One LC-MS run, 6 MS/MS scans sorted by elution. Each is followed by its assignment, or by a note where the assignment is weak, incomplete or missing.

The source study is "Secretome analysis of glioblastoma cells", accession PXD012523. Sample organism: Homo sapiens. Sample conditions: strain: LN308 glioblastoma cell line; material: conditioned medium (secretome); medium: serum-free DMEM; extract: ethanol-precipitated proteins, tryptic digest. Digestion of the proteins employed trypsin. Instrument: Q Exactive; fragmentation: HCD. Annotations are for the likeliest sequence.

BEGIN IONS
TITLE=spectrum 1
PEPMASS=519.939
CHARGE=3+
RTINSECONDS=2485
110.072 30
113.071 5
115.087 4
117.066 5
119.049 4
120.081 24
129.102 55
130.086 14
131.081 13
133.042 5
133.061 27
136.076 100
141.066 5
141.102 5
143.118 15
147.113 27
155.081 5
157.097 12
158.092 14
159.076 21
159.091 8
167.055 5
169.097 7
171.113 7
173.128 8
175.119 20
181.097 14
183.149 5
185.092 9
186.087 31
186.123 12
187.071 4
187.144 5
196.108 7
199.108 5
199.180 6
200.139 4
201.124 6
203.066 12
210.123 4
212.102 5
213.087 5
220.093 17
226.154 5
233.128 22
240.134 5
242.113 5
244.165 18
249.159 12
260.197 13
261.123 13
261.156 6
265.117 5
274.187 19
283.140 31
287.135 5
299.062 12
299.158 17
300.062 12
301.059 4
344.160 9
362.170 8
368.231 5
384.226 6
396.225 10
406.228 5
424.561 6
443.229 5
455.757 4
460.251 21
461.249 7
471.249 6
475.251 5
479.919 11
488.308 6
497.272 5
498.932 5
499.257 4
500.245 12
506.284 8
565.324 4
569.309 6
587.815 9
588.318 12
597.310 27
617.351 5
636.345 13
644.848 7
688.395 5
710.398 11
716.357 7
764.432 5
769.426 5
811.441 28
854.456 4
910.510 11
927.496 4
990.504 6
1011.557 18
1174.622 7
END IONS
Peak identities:
y1 175.119
y2 274.187
y4 460.251
y5 597.310
y5^2 299.158
y6 710.398
y7 811.441
y7^2 406.228
y8 910.510
y8^2 455.757
y9 1011.557
y9^2 506.284
y10 1174.622
y10^2 587.815
y11^2 636.345
y11^3 424.561
b2 186.087
b3 287.135
y4-NH3 443.229
y9-H2O^2 497.272
a2 158.092
int TPY-H2O 344.160
int TPY 362.170
imm(H) 110.072
imm(Y) 136.076
y10^2 iso1 588.318
Putative peptide: [Carbamidomethyl]-AGTPYTVTLHGEVR - 0.70

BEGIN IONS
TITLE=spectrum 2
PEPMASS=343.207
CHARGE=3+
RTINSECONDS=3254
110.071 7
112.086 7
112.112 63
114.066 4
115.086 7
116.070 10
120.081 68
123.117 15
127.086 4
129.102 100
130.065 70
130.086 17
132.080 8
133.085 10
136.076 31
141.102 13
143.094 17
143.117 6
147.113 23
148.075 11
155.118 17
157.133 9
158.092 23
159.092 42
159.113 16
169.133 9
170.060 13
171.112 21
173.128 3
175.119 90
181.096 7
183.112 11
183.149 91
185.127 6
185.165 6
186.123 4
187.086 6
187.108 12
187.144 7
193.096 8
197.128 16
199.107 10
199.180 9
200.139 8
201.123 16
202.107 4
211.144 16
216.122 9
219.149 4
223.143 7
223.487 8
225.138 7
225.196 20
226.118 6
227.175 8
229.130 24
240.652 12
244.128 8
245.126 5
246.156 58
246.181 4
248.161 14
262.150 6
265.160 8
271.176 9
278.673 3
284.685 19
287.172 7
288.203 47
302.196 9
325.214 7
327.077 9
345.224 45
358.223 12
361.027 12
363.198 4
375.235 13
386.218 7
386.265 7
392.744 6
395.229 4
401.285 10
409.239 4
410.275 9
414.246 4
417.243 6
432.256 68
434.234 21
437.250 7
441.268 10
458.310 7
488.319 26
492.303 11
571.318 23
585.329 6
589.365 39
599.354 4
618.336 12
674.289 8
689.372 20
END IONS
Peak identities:
y1 175.119
y2 246.156
y3 345.224
y4 432.256
y5 618.336
y6 689.372
y7^2 409.239
b2 211.144
b4 410.275
y1-NH3 158.092
y2-NH3 229.130
y4-H2O 414.246
b4-NH3^2 197.128
a2 183.149
int KAW 386.218
imm(R-NH3) 112.086
imm(W) 159.092
Putative peptide: [Delta:H(2)C(2)]-ALKAWSVAR - 0.80

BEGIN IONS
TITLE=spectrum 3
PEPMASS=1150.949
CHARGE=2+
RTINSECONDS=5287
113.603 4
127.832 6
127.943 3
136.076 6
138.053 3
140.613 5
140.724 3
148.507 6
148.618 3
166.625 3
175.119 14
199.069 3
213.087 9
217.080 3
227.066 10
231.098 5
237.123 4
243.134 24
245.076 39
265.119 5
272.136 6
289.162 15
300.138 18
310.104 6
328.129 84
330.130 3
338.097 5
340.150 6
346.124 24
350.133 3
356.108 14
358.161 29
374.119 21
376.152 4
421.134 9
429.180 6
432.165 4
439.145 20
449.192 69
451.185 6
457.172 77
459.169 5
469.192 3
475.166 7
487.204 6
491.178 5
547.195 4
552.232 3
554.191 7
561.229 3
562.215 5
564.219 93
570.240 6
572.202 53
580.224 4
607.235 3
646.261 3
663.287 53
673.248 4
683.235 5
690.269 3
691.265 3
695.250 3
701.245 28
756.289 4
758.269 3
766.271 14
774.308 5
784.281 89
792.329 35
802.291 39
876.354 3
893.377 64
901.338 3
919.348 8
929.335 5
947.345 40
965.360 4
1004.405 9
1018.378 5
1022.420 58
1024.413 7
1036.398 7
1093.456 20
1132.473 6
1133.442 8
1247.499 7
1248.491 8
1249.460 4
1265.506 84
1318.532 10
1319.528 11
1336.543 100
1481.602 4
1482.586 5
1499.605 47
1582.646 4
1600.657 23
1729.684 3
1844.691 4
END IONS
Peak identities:
y1 175.119
y2 289.162
y3 449.192
y4 564.219
y5 663.287
y6 792.329
y7 893.377
y8 1022.420
y9 1093.456
y11 1265.506
y12 1336.543
y13 1499.605
y14 1600.657
y15 1729.684
b3 328.129
b4 457.172
b5 572.202
b6 701.245
b7 802.291
b8 965.360
b9 1036.398
y2-NH3 272.136
y3-NH3 432.165
y4-NH3 547.195
y5-NH3 646.261
y7-NH3 876.354
y8-H2O 1004.405
y10-H2O 1132.473
y10-NH3 1133.442
y11-H2O 1247.499
y12-H2O 1318.532
y13-H2O 1481.602
y13-NH3 1482.586
y14-H2O 1582.646
b5-H2O 554.191
b6-H2O 683.235
b7-H2O 784.281
b8-H2O 947.345
b9-H2O 1018.378
a3 300.138
a4 429.180
a6 673.248
int ET-H2O 213.087
int ED-CO 217.080
int ED-H2O 227.066
int ET 231.098
int TY-CO 237.123
int LE 243.134
int ED 245.076
int TY 265.119
int LED-H2O 340.150
int DET 346.124
int YAD 350.133
int EDE-H2O 356.108
int LED 358.161
int EDE 374.119
int TYAD 451.185
int EDET 475.166
int LEDE 487.204
imm(Y) 136.076
y11-H2O iso1 1248.491
y12-H2O iso1 1319.528
Putative peptide: C[Pyro-carbamidomethyl]ALEDETYADGAETEVDC[Carbamidomethyl]NR - 0.70

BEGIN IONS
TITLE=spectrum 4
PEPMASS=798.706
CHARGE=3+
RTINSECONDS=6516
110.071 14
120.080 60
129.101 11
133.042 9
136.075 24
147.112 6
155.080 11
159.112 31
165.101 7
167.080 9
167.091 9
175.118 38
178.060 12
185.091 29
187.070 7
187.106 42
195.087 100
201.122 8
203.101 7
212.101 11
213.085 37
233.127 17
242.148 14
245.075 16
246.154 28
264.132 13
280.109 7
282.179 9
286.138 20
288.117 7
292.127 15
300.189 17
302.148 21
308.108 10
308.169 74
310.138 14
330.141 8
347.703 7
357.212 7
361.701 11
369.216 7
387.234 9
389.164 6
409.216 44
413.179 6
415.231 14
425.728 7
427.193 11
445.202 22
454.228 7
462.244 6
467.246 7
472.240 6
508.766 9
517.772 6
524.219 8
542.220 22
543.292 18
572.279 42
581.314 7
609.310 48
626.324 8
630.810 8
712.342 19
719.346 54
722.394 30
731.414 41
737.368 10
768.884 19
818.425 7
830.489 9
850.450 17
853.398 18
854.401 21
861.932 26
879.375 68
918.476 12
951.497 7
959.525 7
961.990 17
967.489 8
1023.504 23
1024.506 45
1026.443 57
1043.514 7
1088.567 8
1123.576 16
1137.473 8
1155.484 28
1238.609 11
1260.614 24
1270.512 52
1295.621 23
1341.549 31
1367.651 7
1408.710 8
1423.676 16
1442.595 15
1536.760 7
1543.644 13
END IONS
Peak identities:
y1 175.118
y2 246.154
y3 409.216
y4 572.279
y5 719.346
y6 879.375
y7 1026.443
y8 1155.484
y9 1270.512
y10 1341.549
y11 1442.595
y12 1543.644
b2 195.087
b3 308.169
b5 462.244
b6 609.310
b7 722.394
b7^2 361.701
b8 850.450
b8^2 425.728
b9 951.497
b11 1123.576
b12 1238.609
b13 1367.651
y8-H2O 1137.473
b9-H2O^2 467.246
b10-H2O^2 517.772
a2 167.091
a6 581.314
int PG 155.080
int TT-H2O 185.091
int AD 187.070
int TT 203.101
int LQ 242.148
int DE 245.075
int TAD 288.117
int PGF 302.148
int TTAD 389.164
int IPGF 415.231
int PGFLQ 543.292
imm(H) 110.071
imm(F) 120.080
imm(C(cam)) 133.042
imm(Y) 136.075
Putative peptide: GHIPGFLQTTADEFC[Carbamidomethyl]FYYAR isolated at M+1 - 0.99
Bond coverage: 17 of 19 | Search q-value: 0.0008 | Protein match: Hedgehog-interacting protein (HHIP, Q96QV1)

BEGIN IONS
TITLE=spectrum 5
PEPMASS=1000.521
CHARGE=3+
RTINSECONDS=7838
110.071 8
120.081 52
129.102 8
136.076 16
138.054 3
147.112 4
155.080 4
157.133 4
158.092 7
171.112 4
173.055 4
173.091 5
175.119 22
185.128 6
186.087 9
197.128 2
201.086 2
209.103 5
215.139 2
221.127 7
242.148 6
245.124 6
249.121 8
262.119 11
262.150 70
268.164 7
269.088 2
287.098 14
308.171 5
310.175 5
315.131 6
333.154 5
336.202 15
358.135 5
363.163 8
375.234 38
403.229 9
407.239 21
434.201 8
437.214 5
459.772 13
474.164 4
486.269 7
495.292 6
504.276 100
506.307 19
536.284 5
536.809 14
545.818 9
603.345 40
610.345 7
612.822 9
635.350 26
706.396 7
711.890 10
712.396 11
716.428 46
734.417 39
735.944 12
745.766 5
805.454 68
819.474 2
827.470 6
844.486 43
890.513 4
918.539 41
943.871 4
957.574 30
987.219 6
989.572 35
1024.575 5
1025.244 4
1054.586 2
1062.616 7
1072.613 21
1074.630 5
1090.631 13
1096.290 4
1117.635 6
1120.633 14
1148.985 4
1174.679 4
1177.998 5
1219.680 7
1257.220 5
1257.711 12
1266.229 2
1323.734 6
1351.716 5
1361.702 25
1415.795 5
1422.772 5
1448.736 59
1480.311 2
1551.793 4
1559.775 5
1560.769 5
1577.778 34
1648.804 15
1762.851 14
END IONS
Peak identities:
y1 175.119
y2 262.150
y3 375.234
y4 504.276
y5 603.345
y6 716.428
y7 844.486
y8 957.574
y9 1120.633
y12 1361.702
y13 1448.736
y14 1577.778
y15 1648.804
y16 1762.851
b3 336.202
b4 407.239
b5 506.307
b6 635.350
b7 734.417
b8 805.454
b8^2 403.229
b9 918.539
b9^2 459.772
b10 989.572
b10^2 495.292
b11 1090.631
b11^2 545.818
b14 1422.772
b14^2 711.890
y1-NH3 158.092
y2-NH3 245.124
y4-H2O 486.269
y14-H2O 1559.775
b11-H2O 1072.613
b11-H2O^2 536.809
b12-H2O 1219.680
b12-H2O^2 610.345
int AT-H2O 155.080
int AL-CO 157.133
int AV 171.112
int AT 173.091
int AL 185.128
int NA 186.087
int AE 201.086
int HA 209.103
int TF-CO 221.127
int LQ 242.148
int TF 249.121
int FN 262.119
int VHA 308.171
int NAE 315.131
int FNA 333.154
int TFN 363.163
int ATFN 434.201
int HAVE 437.214
imm(H) 110.071
imm(F) 120.081
imm(Y) 136.076
b14^2 iso1 712.396
y14-H2O iso1 1560.769
Putative peptide: VVHAVEVALATFNAESN[Ammonia-loss]GSYLQLVEISR - 0.70

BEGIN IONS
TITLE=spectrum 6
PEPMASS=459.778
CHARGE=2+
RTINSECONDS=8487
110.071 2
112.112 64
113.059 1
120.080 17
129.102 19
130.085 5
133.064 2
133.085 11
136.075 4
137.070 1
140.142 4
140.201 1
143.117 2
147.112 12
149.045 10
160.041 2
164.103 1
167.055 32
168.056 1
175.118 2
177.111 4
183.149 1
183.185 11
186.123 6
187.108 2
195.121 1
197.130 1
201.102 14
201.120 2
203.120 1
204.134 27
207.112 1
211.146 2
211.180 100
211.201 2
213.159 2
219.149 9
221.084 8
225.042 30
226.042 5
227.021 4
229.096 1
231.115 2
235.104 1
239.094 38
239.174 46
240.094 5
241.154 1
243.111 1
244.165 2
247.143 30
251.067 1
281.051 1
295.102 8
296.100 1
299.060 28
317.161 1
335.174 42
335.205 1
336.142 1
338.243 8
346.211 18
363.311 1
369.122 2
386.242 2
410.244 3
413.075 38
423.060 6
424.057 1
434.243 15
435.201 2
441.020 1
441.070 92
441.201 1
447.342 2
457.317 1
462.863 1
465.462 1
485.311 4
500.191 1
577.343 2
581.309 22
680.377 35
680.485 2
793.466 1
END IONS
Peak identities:
y1 147.112
y2 204.134
y3 335.174
y4 434.243
y5 581.309
y6 680.377
y7 793.466
b2 239.174
b3 338.243
b4 485.311
y1-H2O 129.102
y1-NH3 130.085
y2-H2O 186.123
y2-NH3 187.108
y3-H2O 317.161
a2 211.180
a4 457.317
int VFV 346.211
int FVMG 435.201
imm(F) 120.080
Putative peptide: [Delta:H(2)C(2)]-VLVFVMGK - 0.90
Bond coverage: 7 of 7 | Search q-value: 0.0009 | Protein match: Profilin-2 (PFN2, P35080)